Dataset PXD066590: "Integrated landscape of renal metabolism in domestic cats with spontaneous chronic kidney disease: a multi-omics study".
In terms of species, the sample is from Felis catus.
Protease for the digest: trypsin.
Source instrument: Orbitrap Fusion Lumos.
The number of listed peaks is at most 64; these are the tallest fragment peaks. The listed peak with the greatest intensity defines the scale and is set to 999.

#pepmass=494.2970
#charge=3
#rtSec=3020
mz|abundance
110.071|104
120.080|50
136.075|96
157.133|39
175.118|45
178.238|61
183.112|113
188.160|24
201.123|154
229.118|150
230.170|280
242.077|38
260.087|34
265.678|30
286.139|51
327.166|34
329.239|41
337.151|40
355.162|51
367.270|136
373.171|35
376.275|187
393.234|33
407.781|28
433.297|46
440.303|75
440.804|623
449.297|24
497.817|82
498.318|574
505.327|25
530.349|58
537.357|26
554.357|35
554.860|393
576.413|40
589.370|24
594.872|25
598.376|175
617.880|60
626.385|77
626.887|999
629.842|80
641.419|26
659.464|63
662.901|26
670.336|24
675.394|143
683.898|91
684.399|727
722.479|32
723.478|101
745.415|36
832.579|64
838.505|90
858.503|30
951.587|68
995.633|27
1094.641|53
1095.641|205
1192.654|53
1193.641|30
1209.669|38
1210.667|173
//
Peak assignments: 376.275 y1 +K[TMT6plex], 367.270 y2++ +K[TMT6plex], 440.804 y3++ +F, 995.633 y4 +D, 498.318 y4++, 554.860 y5++ +L, 598.376 y6++ +S, 626.887 y7++ +G, 684.399 y8++ +D, 229.118 b2 +LD, 286.139 b3 +G, 373.171 b4 +S, 589.370 y6-H2O++, 617.880 y7-H2O++, 675.394 y8-H2O++, 355.162 b4-H2O, 201.123 a2, 242.077 internal DGS-H2O, 260.087 internal DGS, 120.080 imm. F, 230.170 cleaved tag
Call: LDGSLDFK[TMT6plex]K[TMT6plex], 99%
Explained intensity: 66%; Cleavages seen: 8 of 8; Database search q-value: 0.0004; Protein match: Fibrinogen C-terminal domain-containing protein (FGG, A0ABI7YZQ5); Protein's organism: Felis catus; Order not shown by the fragments: none